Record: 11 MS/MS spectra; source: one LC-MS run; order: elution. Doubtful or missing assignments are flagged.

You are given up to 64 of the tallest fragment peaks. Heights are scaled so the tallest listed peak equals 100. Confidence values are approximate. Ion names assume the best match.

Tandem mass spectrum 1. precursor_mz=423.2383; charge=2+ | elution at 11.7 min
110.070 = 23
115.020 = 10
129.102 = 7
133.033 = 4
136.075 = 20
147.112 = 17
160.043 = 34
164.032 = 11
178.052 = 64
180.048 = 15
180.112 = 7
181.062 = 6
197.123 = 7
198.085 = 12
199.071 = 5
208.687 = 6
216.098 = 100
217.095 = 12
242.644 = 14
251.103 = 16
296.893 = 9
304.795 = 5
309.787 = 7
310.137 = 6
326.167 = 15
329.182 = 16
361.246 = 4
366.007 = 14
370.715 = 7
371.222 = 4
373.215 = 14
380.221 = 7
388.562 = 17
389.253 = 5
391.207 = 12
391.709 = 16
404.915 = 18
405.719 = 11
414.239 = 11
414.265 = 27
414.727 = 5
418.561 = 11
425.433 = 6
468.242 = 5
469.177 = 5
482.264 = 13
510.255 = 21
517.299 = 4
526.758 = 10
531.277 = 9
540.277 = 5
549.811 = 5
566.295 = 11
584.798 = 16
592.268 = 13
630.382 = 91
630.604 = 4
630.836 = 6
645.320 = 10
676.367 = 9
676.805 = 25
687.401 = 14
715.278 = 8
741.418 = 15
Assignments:
147.112	y1 +K
517.299	y4 +EQL
630.382	y5 +I
216.098	b2 +SQ
329.182	b3 +I
129.102	y1-H2O
741.418	y6-NH3
370.715	y6-H2O^2
198.085	b2-H2O
199.071	b2-NH3
414.239	prec-H2O^2
414.727	prec-NH3^2
Top candidate: SQIEQLK
Confidence: 60%

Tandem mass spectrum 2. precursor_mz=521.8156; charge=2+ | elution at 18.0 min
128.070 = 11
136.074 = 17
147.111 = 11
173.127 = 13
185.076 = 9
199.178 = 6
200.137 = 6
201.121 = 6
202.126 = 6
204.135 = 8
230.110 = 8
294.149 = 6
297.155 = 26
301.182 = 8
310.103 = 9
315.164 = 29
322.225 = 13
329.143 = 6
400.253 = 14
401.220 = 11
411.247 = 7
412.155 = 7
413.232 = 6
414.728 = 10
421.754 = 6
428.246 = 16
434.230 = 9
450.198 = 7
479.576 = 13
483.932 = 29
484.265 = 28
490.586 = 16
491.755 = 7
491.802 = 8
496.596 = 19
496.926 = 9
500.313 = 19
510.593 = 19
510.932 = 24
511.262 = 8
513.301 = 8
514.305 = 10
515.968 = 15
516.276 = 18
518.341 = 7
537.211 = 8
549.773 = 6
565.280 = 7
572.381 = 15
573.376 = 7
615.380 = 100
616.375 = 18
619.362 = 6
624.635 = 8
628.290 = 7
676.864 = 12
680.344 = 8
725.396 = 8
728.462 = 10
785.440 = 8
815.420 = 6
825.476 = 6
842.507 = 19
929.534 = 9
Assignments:
147.111	y1 +K
615.380	y5
728.462	y6 +L
842.507	y7 +N
421.754	y7^2
929.534	y8 +S
201.121	b2 +IS
315.164	b3 +N
428.246	b4 +L
301.182	y2-NH3
400.253	y3-NH3
500.313	y4-H2O
825.476	y7-NH3
297.155	b3-H2O
173.127	a2
513.301	prec-NH3^2
Top candidate: ISNLPTVK(carb)K
Confidence: 80%
Other possibilities: ISNLPTVKK(carb), 5%
Same sequence; the site is what is uncertain.

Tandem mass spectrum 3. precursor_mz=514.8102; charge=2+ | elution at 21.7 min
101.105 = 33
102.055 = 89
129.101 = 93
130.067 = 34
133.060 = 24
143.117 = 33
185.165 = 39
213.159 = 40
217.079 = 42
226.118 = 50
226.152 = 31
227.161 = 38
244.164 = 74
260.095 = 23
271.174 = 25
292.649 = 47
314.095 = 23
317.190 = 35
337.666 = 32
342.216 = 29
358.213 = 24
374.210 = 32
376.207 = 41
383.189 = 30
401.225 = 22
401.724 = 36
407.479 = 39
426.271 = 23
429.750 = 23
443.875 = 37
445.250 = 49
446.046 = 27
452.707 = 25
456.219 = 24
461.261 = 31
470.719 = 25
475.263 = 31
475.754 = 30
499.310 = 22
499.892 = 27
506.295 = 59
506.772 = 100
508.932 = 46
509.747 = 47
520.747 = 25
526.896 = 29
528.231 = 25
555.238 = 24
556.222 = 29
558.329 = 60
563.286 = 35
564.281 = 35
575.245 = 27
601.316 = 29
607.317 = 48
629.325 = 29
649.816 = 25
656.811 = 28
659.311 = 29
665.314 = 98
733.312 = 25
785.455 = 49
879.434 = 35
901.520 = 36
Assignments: no assignments
Top candidate: no reliable match

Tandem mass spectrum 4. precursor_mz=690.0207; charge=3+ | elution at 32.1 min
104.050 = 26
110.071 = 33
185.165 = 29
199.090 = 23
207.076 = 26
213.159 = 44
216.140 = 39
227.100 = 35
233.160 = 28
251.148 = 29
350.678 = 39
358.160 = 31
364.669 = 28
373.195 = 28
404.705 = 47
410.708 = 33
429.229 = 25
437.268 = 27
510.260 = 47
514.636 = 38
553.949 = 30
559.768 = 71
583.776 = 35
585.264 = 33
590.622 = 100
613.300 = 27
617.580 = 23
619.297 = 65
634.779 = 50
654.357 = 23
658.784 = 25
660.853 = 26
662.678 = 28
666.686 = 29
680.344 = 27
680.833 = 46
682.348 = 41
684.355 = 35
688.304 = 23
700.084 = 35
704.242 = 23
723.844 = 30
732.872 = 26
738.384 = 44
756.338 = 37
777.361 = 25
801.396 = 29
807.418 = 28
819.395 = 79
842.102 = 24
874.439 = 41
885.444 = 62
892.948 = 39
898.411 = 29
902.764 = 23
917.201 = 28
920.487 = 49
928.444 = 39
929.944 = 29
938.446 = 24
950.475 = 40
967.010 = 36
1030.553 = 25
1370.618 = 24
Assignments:
807.418	y7
920.487	y8 +L
660.853	y12^2
251.148	b2 +HL
819.395	b8
510.260	b10^2 +LS
892.948	b17^2
680.344	y13-H2O^2
680.833	y13-NH3^2
801.396	b8-H2O
684.355	prec-NH3^3
110.071	imm. H
Top candidate: HLDDLPGALSELSDLHAHK
Confidence: 45%

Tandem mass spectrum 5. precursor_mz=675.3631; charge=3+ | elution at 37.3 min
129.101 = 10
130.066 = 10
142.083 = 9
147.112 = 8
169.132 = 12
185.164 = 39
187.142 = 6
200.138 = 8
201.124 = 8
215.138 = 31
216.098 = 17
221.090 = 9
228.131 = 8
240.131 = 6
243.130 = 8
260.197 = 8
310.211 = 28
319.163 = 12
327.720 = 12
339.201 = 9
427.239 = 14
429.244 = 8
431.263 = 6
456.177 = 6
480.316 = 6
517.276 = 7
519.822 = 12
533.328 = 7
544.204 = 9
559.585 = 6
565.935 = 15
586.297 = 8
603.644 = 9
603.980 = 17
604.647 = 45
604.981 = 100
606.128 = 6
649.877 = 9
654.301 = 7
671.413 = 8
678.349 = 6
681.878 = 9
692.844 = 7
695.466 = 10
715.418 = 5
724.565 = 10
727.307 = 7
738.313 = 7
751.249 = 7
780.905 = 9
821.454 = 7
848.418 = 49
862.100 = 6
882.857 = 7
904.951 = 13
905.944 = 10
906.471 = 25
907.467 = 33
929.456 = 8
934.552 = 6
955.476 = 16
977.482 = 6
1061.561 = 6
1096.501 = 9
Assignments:
147.112	y1 +K
260.197	y2 +L
904.951	y17^2
955.476	y18^2 +T
215.138	b2 +IT
129.101	y1-H2O
187.142	a2
Top candidate: ITSEM(ox)GSASQANIRLTSLK at M+1
Confidence: 40%

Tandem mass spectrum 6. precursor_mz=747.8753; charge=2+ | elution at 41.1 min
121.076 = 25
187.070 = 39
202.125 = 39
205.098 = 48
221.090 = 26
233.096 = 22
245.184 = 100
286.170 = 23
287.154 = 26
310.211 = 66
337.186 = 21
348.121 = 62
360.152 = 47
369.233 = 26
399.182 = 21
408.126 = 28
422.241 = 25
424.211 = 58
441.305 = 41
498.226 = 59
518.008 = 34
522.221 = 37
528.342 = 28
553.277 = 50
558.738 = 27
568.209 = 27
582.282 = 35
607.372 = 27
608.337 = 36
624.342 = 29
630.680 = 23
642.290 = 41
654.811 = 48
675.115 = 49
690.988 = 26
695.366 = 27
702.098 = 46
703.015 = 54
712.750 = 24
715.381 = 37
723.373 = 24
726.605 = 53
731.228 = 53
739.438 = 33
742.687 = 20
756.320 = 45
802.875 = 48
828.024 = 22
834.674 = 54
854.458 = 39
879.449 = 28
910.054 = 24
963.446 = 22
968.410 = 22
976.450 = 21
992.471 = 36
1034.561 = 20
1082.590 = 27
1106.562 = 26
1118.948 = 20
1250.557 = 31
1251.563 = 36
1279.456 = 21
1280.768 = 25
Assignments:
245.184	y2 +LL
441.305	y4 +PV
528.342	y5 +S
739.438	y7 +PN
854.458	y8 +D
756.320	b6
1250.557	b11
1251.563	b11 isotope
Top candidate: EEPWVDPNSPVLL
Confidence: 65%

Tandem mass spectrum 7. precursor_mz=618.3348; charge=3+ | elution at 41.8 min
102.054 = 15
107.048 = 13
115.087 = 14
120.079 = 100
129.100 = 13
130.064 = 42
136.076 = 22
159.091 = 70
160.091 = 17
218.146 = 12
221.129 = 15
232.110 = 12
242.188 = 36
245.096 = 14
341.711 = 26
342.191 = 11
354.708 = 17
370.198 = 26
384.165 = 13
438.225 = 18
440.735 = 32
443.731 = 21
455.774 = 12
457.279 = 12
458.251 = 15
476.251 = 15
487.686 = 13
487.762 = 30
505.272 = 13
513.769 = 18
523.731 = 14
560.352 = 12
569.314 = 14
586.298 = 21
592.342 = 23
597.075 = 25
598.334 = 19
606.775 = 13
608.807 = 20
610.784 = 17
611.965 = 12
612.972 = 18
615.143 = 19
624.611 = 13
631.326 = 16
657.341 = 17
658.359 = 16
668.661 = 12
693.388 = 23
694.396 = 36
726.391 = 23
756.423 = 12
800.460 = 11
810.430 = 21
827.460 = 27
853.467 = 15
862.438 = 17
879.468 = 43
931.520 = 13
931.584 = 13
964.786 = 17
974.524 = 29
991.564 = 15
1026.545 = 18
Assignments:
218.146	y2 +AK
592.342	y5 +NLF
693.388	y6 +T
879.468	y7 +W
1026.545	y8 +F
513.769	y8^2
242.188	b2 +LK
657.341	b5 +DK(carb)E
756.423	b6 +V
827.460	b7 +A
974.524	b8 +F
487.762	b8^2
631.326	b10^2 +WT
129.100	y1-H2O
862.438	y7-NH3
370.198	b6-NH3^2
810.430	b7-NH3
476.251	int. TNLF
102.054	imm. E
120.079	imm. F
159.091	imm. W
Top candidate: LKDK(carb)EVAFWTNLFAK
Confidence: 65%
Other possibilities: LK(carb)DKEVAFWTNLFAK, 15%; (carb)-LKDKEVAFWTNLFAK, 10%
Same sequence; the site is what is uncertain.

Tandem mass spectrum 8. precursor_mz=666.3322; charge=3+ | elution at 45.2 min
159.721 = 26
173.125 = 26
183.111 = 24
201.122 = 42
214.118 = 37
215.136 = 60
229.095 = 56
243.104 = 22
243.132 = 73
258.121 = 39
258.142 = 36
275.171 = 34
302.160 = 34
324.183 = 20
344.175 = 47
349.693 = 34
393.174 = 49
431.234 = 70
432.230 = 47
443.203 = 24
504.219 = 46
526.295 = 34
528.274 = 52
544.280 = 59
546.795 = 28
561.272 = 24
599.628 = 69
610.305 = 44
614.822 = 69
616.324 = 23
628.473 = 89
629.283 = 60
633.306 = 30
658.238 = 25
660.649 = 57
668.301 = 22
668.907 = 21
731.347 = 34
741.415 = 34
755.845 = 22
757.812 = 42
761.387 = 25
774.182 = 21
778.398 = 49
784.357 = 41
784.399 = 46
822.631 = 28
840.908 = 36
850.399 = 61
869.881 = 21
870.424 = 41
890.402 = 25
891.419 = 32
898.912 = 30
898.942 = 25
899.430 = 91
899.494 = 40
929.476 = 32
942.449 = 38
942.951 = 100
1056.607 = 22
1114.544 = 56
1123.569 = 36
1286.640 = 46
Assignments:
275.171	y2 +QK
324.183	y5^2 +LMQ
761.387	y6 +N
629.283	y10^2
898.942	y15^2
599.628	y15^3
942.449	y16^2 +S
201.122	b2 +IS
528.274	b5 +VNN
258.142	y2-NH3
183.111	b2-H2O
173.125	a2
660.649	prec-NH3^3
Top candidate: ISVNNVLPVFDNLMQQK with a calcium ion in place of two protons (+37.947 Da); the site is not settled
Confidence: 40%

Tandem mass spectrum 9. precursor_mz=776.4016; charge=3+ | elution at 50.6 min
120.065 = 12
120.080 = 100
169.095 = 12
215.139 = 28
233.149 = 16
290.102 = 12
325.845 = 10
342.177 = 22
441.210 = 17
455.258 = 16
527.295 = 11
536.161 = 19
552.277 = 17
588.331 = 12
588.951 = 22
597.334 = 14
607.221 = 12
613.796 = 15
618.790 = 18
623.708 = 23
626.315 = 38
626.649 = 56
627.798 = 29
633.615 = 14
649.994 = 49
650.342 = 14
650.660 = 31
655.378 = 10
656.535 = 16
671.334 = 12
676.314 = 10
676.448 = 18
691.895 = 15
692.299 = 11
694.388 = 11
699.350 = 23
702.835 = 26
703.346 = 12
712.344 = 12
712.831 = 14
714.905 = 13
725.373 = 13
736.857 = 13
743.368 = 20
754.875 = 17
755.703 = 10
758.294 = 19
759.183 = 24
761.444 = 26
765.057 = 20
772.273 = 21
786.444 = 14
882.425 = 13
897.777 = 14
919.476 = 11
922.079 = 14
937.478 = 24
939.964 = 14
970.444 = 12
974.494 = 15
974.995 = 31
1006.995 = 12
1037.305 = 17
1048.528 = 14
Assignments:
120.065	y1 +T
233.149	y2 +I
627.798	b11^2
676.314	b12^2 +P
882.425	b16^2
974.494	b18^2 +IA
215.139	y2-H2O
618.790	b11-H2O^2
702.835	b13-H2O^2
703.346	b13-NH3^2
342.177	int. PPF
120.080	imm. F
974.995	b18^2 isotope
Top candidate: QC(cam)PLYHPSSALPAPPFIAFIT
Confidence: 50%

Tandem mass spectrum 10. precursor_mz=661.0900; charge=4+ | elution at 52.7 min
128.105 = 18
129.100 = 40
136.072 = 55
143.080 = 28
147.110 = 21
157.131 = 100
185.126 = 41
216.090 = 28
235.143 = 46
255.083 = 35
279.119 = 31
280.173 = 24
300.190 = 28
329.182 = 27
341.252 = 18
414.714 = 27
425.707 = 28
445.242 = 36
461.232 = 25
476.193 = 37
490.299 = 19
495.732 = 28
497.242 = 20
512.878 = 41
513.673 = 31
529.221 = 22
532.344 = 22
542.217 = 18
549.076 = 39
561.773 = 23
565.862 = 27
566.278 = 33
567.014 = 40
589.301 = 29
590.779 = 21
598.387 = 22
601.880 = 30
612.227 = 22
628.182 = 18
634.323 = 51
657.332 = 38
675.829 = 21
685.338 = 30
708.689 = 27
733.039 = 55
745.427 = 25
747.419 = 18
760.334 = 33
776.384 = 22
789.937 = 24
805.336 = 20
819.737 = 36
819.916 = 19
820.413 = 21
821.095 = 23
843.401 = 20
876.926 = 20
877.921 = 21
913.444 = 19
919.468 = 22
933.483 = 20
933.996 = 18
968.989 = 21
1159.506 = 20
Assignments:
147.110	y1 +K
776.384	y7
445.242	y8^2 +L
185.126	b2 +LA
129.100	y1-H2O
157.131	a2
136.072	imm. Y
Top candidate: LAYVAAGDLAPINAFIGGLAAQEVMK + a potassium ion in place of a proton (+37.956 Da) (site open)
Confidence: 40%

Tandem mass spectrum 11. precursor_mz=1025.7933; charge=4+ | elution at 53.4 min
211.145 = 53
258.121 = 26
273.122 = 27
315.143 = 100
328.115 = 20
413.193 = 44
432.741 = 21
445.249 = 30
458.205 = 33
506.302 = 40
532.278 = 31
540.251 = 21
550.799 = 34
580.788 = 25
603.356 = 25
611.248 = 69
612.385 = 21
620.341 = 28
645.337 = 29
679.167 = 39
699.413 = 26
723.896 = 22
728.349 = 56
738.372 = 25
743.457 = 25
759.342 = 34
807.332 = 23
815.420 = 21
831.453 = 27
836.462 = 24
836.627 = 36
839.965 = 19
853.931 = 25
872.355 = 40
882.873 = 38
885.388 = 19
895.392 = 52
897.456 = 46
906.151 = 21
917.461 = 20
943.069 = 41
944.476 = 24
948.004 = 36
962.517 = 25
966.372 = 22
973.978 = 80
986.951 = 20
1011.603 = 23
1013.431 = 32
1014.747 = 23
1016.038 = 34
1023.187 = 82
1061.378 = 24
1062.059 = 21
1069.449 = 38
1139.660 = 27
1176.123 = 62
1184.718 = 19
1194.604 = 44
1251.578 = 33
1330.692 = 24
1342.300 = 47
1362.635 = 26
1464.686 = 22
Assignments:
612.385	y6
699.413	y7 +S
258.121	b2 +AW
1062.059	y20-NH3^2
540.251	b5-H2O
Top candidate: AWQTATTTLNASNLIYPIFVTDVPDDIQPITSLPGVAR at M+1
Confidence: 25%
Other possibilities: AWQTATTTLNASNLIYPIFVTDVPDDIQ(deam)PITSLPGVAR, 15%
Deamidation and a 13C precursor both add about 1 Da.

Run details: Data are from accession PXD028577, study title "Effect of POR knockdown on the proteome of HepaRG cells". The sample under study is from Homo sapiens. Proteomic effects of CRISPR/Cas9-mediated POR knockdown in the human hepatic cell line HepaRG were studied. Two independent POR knockdown lines were compared with a vector control line using label-free LC-MS/MS, with three biological replicates each. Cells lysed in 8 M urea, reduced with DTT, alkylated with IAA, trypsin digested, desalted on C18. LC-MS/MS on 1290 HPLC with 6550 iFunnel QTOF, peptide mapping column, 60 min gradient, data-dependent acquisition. Recorded for this sample: strain: HepaRG; material: differentiated HepaRG cells. The protease here was trypsin. The instrument was 6550 iFunnel Q-TOF LC/MS.